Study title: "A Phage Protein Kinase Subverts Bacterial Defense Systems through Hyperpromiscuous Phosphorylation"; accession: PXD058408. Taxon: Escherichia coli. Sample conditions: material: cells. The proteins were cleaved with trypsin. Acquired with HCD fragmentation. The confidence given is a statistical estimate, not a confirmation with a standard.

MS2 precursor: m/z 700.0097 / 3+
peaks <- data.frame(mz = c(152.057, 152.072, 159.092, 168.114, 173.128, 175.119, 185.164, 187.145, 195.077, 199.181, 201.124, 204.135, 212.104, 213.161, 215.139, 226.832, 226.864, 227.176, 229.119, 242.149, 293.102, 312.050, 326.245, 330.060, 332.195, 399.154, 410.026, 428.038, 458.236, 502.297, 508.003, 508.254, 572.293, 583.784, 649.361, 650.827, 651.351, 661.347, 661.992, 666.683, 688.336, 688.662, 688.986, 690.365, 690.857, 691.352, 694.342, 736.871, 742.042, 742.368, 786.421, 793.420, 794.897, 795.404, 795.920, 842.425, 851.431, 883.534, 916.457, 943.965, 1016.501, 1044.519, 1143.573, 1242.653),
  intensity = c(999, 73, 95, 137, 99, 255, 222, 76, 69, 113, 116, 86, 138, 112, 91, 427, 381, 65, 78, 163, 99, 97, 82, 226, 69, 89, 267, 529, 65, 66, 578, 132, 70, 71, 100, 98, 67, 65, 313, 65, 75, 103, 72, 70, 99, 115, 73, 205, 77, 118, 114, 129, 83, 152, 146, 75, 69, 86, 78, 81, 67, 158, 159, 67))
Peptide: NPGEDITEVVEEHFGIGAGK (prob. 0.99)
Modifications: none
Elemental formula: C91H140N24O33
Calculated monoisotopic mass: 2097.0015 Da
Backbone bonds with an ion: 13 of 19
Measured neutral mass: 2097.007 Da
Interpreted peaks: 661.99 = y19+++; 736.87 = y14++; 1143.57 = y11; 1044.52 = y10; 212.10 = b2; 793.42 = y15++; 786.42 = y8; 649.36 = y7; 204.14 = y2; 943.97 = y18++; 842.43 = y16-NH3++; 694.34 = parent-NH3+++; 572.29 = y11++; 195.08 = b2-NH3; 332.20 = y4; 1242.65 = y12; 502.30 = y6; 458.24 = y9++